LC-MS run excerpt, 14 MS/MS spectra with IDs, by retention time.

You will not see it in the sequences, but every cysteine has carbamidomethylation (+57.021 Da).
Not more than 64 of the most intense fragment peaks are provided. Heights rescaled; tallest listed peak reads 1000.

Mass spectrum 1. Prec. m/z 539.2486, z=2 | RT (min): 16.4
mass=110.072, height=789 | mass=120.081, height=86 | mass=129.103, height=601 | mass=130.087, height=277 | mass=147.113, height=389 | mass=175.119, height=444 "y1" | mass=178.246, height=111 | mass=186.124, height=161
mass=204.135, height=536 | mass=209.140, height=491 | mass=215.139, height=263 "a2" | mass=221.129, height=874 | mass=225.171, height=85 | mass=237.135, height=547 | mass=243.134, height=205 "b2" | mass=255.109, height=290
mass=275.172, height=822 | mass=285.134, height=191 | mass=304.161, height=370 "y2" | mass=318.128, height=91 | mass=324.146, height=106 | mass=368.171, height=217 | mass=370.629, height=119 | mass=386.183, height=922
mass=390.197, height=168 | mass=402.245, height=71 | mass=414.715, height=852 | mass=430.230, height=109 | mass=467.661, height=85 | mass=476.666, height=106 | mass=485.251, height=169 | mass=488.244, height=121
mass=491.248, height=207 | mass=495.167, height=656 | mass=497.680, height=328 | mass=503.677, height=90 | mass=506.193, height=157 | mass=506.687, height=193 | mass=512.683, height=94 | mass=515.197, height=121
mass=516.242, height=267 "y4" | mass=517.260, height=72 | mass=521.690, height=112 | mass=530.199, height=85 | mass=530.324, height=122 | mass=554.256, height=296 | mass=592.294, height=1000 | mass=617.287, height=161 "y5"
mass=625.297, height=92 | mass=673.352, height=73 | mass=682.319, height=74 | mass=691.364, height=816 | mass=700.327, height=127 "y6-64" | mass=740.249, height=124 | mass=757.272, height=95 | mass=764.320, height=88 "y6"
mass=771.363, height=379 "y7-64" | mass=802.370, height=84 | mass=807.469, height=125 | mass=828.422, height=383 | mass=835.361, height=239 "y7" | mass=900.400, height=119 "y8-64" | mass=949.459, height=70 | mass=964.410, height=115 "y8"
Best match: IEAM[+15.9949]TPDER (probable)
Theoretical neutral mass: 1076.4808 Da; Bond coverage: 7 of 8; Order taken from the database: P6-D7

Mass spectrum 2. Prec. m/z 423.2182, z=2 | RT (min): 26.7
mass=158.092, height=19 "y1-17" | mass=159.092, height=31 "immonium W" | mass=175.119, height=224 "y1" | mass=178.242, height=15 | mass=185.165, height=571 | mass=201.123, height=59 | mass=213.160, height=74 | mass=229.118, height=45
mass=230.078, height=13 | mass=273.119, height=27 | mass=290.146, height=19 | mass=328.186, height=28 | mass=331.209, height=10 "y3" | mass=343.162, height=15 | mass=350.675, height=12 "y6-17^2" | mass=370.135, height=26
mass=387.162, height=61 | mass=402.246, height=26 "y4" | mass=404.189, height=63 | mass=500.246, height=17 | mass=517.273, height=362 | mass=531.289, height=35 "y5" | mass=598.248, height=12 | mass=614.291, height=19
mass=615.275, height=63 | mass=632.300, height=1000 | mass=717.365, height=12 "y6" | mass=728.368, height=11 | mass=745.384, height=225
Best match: GAWEAGVR (probable)
Theoretical neutral mass: 844.4192 Da; Bond coverage: 5 of 7; Order taken from the database: G1-A2, G6-V7
Probable co-eluting peptide: VIDLNDR, 2+, precursor 422.73. Ions: 213.160 is b2, 290.146 is y2, 328.186 is b3, 404.189 is y3, 517.273 is y4, 632.300 is y5, 745.384 is y6

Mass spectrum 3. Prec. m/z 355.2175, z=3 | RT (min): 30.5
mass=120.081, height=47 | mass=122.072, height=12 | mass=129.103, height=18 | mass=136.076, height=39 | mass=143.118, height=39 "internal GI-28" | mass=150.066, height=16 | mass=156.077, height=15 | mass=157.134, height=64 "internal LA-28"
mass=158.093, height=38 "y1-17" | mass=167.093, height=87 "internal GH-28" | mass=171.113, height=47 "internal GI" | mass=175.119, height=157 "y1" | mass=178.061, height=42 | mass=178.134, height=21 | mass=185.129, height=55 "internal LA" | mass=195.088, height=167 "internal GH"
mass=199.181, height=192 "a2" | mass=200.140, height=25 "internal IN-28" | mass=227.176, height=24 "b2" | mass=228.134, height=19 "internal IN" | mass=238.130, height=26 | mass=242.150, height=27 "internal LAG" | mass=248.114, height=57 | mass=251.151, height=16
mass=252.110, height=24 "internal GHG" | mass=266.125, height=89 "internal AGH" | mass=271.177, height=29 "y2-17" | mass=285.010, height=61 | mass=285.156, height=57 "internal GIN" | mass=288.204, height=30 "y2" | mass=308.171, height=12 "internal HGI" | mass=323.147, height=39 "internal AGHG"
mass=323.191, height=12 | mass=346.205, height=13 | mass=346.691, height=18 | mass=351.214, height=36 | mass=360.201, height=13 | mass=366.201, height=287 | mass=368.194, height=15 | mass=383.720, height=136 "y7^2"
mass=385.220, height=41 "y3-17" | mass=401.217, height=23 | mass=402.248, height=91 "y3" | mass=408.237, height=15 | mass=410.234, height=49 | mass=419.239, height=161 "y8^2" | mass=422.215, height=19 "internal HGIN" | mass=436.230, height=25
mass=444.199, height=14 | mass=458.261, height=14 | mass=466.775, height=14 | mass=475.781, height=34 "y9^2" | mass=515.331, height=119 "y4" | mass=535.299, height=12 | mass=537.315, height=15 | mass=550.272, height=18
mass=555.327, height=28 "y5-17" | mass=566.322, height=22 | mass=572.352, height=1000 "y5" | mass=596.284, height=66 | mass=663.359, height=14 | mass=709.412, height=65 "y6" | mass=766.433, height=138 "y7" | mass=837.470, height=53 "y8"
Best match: LLAGHGINIR (secure)
Theoretical neutral mass: 1062.6298 Da; Bond coverage: 9 of 9; Order taken from the database: none

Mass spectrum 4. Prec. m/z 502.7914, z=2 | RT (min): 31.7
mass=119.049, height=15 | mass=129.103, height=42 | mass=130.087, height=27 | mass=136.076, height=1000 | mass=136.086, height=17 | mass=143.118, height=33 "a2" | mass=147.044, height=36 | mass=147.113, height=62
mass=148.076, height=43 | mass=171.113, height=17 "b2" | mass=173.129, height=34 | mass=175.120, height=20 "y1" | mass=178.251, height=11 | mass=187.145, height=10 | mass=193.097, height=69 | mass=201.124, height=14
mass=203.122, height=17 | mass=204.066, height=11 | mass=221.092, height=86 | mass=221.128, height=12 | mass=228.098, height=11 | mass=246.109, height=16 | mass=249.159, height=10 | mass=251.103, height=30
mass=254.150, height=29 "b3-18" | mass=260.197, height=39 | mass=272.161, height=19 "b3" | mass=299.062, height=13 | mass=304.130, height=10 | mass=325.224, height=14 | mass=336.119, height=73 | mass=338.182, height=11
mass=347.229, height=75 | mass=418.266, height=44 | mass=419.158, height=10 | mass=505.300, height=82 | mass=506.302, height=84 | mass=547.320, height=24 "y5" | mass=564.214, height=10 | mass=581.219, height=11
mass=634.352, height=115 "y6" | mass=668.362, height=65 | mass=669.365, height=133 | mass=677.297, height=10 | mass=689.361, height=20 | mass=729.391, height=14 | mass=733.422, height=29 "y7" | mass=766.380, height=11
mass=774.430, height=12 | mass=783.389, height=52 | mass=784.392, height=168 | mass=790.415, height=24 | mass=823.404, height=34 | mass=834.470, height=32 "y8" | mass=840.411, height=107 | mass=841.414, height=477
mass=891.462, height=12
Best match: GLTVSSTAIR (probable)
Theoretical neutral mass: 1003.5662 Da; Bond coverage: 5 of 9; Order taken from the database: G1-L2, S6-I9

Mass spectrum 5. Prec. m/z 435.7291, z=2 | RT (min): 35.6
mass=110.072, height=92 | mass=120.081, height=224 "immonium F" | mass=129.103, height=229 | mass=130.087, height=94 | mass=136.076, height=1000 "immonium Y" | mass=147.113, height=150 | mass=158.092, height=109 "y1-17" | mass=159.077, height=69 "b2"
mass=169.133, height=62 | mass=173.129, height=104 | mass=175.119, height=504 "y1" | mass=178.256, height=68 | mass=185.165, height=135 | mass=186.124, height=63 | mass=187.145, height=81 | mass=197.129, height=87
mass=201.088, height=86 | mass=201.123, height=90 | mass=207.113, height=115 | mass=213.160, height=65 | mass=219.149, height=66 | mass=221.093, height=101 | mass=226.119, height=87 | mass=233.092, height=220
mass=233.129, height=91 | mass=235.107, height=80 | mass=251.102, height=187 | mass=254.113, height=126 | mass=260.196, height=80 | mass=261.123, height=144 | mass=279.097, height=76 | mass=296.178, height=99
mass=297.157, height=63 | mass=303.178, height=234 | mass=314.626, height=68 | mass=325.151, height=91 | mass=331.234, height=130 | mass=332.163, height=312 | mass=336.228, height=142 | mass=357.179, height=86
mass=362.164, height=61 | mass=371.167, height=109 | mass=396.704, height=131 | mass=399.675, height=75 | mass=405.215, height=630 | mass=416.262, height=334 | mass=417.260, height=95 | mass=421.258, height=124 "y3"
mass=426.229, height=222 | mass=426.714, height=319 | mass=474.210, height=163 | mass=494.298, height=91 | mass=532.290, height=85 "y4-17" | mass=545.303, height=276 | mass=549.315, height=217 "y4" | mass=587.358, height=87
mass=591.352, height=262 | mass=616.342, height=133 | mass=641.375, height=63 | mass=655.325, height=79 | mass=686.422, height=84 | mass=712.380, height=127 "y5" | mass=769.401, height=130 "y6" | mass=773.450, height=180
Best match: TGYQVFR (secure)
Theoretical neutral mass: 869.4396 Da; Bond coverage: 5 of 6; Order taken from the database: V5-F6

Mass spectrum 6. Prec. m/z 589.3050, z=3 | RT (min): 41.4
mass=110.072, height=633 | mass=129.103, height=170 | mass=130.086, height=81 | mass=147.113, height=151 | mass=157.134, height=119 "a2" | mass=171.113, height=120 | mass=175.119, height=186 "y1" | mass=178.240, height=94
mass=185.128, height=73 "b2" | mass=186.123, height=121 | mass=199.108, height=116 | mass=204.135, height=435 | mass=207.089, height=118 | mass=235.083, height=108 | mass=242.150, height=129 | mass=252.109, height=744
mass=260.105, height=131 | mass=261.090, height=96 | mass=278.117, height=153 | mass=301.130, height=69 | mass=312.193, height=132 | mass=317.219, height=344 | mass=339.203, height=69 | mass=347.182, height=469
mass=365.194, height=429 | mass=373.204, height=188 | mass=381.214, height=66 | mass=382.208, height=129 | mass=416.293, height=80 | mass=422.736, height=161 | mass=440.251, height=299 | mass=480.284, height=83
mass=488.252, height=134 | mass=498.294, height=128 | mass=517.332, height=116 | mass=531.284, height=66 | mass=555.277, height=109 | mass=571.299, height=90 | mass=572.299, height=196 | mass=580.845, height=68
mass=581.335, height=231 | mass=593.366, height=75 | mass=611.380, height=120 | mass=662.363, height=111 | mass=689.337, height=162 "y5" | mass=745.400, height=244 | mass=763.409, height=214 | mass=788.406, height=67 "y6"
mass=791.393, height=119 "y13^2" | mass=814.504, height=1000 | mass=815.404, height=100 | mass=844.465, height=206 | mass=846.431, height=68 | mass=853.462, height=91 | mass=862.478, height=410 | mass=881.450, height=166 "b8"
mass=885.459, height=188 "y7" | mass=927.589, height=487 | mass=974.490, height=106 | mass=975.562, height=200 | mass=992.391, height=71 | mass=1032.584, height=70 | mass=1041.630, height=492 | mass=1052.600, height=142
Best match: AIQERDPAPVQEWAR (probable)
Theoretical neutral mass: 1764.8907 Da; Bond coverage: 5 of 14; Order taken from the database: A1-I2, Q3-A8, Q11-A14
Probable co-eluting peptide: HNLPSITVIGK, 2+, precursor 589.85. Ions: 147.113 is y1, 204.135 is y2, 252.109 is b2, 317.219 is y3, 365.194 is b3, 517.332 is y5, 662.363 is b6, 763.409 is b7, 814.504 is y8, 862.478 is b8, 927.589 is y9, 975.562 is b9, 1032.584 is b10, 1041.630 is y10

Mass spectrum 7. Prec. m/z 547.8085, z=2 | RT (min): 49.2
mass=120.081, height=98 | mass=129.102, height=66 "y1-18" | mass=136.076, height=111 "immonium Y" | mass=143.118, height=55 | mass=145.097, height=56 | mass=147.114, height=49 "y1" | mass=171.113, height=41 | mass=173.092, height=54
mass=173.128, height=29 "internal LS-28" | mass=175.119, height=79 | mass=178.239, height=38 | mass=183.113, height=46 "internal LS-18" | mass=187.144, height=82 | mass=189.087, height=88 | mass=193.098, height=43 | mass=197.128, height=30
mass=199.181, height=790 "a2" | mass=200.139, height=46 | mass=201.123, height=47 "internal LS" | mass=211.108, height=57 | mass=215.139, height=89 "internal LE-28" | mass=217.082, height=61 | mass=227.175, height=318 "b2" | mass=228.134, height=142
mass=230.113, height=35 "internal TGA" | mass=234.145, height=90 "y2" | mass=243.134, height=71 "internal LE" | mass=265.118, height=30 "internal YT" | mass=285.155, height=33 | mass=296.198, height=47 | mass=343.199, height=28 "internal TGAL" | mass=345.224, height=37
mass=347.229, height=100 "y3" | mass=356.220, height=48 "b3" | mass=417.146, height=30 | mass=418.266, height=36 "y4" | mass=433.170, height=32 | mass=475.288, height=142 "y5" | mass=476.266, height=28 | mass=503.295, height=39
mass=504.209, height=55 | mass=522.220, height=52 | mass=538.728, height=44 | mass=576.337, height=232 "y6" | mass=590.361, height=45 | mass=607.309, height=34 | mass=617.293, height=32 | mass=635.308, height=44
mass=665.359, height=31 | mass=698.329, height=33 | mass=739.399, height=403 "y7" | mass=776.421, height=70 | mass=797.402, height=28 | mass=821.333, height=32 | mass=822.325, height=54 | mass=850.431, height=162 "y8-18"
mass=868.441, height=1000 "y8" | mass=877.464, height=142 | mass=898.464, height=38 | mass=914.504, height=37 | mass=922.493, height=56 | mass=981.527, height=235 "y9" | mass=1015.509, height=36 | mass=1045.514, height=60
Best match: LLEYTGALSK (secure)
Theoretical neutral mass: 1093.6019 Da; Bond coverage: 9 of 9; Order taken from the database: none

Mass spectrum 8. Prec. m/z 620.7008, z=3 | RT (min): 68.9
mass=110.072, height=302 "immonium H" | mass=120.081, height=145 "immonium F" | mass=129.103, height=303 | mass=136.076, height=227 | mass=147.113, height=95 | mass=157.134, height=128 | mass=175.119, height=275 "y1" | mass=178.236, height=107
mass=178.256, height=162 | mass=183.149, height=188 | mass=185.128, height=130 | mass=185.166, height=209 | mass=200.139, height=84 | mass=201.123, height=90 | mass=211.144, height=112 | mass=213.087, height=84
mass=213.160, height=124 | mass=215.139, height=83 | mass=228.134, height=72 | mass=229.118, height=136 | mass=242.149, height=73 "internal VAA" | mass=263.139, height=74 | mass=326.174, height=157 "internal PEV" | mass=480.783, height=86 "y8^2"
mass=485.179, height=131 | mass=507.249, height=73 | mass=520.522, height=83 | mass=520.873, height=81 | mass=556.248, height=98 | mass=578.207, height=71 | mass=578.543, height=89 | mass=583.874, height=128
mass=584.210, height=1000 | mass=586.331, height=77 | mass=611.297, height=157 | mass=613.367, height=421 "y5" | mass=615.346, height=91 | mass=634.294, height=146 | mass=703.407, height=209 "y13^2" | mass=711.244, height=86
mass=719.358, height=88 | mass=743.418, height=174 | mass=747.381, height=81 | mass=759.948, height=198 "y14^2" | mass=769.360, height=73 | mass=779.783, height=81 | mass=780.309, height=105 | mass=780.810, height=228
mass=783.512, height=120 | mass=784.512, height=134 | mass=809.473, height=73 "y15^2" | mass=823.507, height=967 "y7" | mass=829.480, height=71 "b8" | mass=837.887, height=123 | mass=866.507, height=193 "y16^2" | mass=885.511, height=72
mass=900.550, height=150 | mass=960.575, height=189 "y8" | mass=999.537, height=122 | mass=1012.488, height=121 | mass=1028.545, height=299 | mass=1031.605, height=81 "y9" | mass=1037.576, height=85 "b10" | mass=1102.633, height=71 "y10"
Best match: KNVLGFVAAHPIPEVIR (secure)
Theoretical neutral mass: 1859.0781 Da; Bond coverage: 10 of 16; Order taken from the database: G5-V7, P11-I12, P13-I16

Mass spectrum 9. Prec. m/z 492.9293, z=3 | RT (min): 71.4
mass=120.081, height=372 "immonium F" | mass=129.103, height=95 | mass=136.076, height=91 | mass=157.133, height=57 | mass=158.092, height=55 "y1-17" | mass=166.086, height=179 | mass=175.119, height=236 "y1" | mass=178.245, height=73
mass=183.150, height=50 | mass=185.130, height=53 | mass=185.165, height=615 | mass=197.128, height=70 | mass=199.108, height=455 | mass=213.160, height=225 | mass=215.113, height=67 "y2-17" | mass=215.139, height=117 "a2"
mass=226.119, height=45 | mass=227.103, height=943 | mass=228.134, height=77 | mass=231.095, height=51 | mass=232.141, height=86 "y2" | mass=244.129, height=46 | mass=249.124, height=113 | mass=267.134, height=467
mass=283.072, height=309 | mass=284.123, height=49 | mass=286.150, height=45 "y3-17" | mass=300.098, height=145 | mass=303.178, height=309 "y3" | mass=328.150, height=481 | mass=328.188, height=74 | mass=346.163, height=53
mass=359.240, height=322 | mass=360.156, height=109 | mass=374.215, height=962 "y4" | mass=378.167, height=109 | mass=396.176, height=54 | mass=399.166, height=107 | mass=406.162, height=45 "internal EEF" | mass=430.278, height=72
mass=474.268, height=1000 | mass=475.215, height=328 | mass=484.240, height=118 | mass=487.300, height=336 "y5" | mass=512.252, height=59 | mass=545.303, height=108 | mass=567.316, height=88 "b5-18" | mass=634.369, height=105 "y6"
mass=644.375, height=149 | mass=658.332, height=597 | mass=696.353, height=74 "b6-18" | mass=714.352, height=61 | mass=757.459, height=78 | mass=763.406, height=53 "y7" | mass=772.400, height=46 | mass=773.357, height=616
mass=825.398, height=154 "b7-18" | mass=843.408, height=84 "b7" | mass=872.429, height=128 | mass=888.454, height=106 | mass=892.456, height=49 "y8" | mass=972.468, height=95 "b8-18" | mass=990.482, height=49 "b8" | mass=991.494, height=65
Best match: EIDKVEEFLAAGR (secure)
Theoretical neutral mass: 1475.7620 Da; Bond coverage: 8 of 12; Order taken from the database: E1-V5

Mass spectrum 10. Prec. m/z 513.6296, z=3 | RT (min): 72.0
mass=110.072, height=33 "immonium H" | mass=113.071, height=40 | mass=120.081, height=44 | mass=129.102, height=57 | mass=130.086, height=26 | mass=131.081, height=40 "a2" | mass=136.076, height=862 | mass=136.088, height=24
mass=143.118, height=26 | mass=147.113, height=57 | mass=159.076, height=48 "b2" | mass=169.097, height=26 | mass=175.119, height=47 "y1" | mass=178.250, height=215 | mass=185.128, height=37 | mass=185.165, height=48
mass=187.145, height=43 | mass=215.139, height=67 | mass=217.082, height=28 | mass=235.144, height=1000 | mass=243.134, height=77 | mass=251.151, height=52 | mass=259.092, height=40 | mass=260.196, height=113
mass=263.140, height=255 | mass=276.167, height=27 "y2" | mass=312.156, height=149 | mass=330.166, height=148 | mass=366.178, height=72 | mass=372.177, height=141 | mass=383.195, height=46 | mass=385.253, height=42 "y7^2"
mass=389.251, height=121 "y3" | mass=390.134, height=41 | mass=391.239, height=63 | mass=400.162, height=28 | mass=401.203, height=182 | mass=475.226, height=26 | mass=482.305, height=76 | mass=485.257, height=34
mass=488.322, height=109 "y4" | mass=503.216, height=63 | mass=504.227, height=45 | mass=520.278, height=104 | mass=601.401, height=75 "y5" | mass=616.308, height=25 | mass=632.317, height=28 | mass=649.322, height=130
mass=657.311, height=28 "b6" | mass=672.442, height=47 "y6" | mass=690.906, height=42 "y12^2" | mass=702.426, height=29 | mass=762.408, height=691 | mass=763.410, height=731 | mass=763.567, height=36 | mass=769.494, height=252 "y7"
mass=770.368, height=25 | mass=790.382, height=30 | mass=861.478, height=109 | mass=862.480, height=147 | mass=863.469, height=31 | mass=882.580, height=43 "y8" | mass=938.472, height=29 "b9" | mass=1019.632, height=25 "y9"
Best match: ASTM[+15.9949]LHLPALVLTR (probable)
Theoretical neutral mass: 1537.8650 Da; Bond coverage: 10 of 13; Order taken from the database: A1-S2, T3-L5
Probable co-eluting peptide: YVLEEMLK, 2+, precursor 512.77. Ions: 147.113 is y1, 260.196 is y2, 263.140 is b2, 391.239 is y3, 520.278 is y4, 649.322 is y5, 762.408 is y6, 861.478 is y7

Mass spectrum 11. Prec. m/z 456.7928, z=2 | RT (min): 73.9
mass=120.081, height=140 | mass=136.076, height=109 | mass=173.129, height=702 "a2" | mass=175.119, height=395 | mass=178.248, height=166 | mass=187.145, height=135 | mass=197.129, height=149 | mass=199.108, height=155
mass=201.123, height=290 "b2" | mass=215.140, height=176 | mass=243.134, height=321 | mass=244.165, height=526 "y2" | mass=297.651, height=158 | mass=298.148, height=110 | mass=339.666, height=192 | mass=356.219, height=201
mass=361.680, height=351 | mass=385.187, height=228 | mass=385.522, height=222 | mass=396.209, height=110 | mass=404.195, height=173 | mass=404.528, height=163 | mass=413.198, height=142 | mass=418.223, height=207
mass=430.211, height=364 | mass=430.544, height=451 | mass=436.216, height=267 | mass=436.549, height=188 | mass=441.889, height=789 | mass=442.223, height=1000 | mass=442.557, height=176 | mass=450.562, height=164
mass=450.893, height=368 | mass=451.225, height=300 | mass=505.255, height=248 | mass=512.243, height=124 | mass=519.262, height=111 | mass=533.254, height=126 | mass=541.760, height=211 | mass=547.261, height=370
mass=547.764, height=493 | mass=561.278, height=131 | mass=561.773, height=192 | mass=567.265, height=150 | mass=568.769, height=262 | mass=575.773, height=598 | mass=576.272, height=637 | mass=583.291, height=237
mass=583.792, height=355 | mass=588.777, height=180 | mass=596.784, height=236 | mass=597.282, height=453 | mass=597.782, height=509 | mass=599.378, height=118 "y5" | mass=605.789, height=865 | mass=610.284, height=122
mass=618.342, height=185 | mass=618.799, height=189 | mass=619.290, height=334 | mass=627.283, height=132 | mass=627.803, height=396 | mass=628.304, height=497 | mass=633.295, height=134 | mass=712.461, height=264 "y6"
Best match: SLLEIIPK (probable)
Theoretical neutral mass: 911.5692 Da; Bond coverage: 3 of 7; Order taken from the database: S1-L2, E4-I6, P7-K8

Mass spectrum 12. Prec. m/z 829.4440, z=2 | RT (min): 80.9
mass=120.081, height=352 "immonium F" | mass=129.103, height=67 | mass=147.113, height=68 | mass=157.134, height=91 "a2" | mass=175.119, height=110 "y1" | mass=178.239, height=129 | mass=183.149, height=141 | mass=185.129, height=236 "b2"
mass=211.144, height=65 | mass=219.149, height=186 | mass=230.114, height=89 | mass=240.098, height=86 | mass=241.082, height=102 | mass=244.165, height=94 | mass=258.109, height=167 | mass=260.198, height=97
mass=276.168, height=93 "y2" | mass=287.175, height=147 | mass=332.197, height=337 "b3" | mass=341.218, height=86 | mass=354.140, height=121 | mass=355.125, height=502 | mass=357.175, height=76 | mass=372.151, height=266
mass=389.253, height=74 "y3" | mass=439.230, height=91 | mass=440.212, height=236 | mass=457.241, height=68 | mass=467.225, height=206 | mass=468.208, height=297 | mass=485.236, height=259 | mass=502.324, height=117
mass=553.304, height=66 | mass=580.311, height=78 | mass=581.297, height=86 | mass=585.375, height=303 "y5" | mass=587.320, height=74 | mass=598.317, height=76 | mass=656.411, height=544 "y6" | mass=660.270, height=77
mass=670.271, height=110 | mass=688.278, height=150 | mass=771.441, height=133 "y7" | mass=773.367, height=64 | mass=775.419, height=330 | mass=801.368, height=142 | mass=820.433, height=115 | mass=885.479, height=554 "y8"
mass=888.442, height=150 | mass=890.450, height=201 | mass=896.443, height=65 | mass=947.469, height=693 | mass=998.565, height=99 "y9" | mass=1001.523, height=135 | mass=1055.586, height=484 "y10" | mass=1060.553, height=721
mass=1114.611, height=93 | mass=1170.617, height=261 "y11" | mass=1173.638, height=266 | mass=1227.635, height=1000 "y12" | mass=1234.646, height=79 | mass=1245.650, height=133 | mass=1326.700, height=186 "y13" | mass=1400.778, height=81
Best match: LAFVGDGINDAPVITR (probable)
Theoretical neutral mass: 1656.8835 Da; Bond coverage: 13 of 15; Order taken from the database: L1-A2, P12-V13
Probable co-eluting peptide: GGQAVMLISVDSEVPR, 2+, precursor 829.43. Ions: 587.320 is y5, 888.442 is y8, 1001.523 is y9, 1114.611 is y10, 1245.650 is y11

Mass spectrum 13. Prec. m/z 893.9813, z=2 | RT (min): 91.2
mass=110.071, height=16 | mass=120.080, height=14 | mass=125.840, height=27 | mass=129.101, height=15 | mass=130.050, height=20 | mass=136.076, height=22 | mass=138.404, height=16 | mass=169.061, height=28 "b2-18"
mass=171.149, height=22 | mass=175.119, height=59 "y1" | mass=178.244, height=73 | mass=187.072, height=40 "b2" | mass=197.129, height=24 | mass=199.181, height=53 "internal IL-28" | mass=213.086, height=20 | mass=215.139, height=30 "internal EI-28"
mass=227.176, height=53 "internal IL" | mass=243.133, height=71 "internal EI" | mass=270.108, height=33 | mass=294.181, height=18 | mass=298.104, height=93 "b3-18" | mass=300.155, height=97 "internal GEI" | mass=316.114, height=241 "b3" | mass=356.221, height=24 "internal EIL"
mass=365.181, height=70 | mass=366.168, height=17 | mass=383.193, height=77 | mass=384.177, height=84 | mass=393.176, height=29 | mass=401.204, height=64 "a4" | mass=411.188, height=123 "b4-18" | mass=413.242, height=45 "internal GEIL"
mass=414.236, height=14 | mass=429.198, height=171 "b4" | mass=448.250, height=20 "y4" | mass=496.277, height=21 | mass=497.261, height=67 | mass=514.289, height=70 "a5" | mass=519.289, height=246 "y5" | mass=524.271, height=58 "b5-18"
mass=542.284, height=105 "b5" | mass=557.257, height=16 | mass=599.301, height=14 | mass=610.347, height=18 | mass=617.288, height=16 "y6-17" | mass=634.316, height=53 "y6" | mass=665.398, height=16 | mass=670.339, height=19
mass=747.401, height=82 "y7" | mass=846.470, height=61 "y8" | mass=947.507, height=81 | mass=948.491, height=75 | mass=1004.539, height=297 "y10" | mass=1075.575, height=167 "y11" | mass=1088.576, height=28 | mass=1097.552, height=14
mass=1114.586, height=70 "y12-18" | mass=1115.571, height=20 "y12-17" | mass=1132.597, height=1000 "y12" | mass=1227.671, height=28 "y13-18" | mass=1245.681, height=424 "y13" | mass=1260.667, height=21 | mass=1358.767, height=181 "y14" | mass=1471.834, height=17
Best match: EGEILIGAGTVLDATTAR (secure)
Theoretical neutral mass: 1785.9472 Da; Bond coverage: 13 of 17; Order taken from the database: E1-G2, G9-T10, T15-A17

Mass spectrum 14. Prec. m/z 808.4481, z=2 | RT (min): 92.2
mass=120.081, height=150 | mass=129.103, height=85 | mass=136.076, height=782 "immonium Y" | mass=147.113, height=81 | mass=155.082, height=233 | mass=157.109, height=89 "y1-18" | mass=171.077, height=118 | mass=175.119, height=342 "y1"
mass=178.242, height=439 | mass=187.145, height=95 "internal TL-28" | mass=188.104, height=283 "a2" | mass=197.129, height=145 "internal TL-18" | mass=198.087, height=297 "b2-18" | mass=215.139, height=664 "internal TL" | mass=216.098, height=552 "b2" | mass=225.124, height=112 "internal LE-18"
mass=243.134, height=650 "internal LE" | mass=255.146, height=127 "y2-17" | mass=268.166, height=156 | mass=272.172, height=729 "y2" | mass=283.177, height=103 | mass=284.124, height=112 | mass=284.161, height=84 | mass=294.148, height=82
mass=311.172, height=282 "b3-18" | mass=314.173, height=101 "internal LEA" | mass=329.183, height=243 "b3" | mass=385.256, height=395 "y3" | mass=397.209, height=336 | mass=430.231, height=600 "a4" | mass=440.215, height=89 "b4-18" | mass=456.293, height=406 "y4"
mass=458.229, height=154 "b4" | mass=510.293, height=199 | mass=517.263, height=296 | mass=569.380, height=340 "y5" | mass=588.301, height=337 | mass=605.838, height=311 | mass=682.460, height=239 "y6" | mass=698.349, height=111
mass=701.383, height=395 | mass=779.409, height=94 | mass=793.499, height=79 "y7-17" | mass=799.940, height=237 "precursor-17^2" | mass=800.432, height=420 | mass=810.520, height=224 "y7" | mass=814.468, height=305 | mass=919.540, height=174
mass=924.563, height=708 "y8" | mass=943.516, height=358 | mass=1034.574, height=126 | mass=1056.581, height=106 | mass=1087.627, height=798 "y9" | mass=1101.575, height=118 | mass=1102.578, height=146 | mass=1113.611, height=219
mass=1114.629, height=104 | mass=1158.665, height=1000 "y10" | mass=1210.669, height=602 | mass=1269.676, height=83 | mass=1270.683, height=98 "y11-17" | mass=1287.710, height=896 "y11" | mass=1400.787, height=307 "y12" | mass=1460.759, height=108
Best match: NTLEAYNQLLALPR (secure)
Theoretical neutral mass: 1614.8730 Da; Bond coverage: 12 of 13; Order taken from the database: N1-T2

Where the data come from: The sample was sourced from Moorella thermoacetica ATCC 39073. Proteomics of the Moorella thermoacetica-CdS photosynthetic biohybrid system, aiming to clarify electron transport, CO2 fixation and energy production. The sample: strain: ATCC 39073. Proteins were proteolysed with trypsin. Fragment spectra were generated by HCD and measured on Orbitrap Fusion Lumos.